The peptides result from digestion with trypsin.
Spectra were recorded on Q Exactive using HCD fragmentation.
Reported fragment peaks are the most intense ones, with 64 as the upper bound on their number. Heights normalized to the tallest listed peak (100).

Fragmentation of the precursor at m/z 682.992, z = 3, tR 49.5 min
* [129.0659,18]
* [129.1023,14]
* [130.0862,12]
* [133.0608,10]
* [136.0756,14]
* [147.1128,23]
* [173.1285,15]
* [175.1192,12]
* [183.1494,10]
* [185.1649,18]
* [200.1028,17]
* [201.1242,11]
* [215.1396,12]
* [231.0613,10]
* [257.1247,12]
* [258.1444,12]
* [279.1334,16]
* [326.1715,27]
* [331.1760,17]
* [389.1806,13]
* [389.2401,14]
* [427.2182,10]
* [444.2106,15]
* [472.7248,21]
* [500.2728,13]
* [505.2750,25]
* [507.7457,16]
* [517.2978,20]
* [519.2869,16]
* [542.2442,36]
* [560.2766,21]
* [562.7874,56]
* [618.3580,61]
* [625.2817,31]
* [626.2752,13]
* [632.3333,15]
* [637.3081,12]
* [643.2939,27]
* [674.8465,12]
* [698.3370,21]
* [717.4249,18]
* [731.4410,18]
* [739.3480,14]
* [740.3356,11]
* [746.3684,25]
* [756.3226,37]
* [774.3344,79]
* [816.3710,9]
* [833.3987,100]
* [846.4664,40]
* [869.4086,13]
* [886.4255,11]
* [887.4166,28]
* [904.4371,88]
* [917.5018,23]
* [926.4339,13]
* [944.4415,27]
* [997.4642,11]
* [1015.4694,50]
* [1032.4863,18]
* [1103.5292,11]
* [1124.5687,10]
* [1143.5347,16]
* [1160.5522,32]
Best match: PLDTDTMIGAQASNDQLEK
How sure: confident, 99%
Mods: none
Elemental formula: C84H139N23O34S
Calculated monoisotopic mass: 2045.9575 Da
Matched intensity: 62%
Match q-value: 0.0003
Precursor neutral mass: 2045.954 Da
Specificity: one end was not made by the enzyme
Annotated peaks:
m/z 147.1128: y1
m/z 389.2401: y3
m/z 517.2978: y4
m/z 746.3684: y6
m/z 833.3987: y7
m/z 904.4371: y8
m/z 1032.4863: y9
m/z 1103.5292: y10
m/z 1160.5522: y11
m/z 326.1715: b3
m/z 427.2182: b4
m/z 542.2442: b5
m/z 643.2939: b6
m/z 774.3344: b7
m/z 887.4166: b8
m/z 944.4415: b9
m/z 1015.4694: b10
m/z 1143.5347: b11
m/z 129.1023: y1-H2O
m/z 130.0862: y1-NH3
m/z 258.1444: y2-H2O
m/z 500.2728: y4-NH3
m/z 816.3710: y7-NH3
m/z 886.4255: y8-H2O
m/z 444.2106: y8-NH3 2+
m/z 507.7457: y9-H2O 2+
m/z 625.2817: b6-H2O
m/z 756.3226: b7-H2O
m/z 869.4086: b8-H2O
m/z 926.4339: b9-H2O
m/z 997.4642: b10-H2O
m/z 183.1494: a2
m/z 129.0659: internal-GA
m/z 200.1028: internal-AQ
m/z 257.1247: internal-GAQ